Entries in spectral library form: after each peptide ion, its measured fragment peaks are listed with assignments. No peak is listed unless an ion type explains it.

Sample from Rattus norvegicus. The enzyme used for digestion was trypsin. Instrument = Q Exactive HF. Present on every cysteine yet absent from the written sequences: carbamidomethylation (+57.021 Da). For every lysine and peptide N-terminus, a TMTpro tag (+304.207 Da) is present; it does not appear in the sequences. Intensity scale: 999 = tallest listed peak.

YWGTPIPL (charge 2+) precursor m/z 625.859
136.076	13	Imm-Y
159.092	58	Imm-W
229.155	999	y2
305.214	42	tag ion
440.283	61	a1
468.277	264	b1
654.357	153	b2
711.378	219	b3
784.431	127	a4
794.415	312	b4-H2O
812.426	490	b4
881.483	16	a5
891.468	46	b5-H2O
909.477	33	b5
994.568	81	a6
1022.563	81	b6
1250.712	42	precursor
Match probability: 95%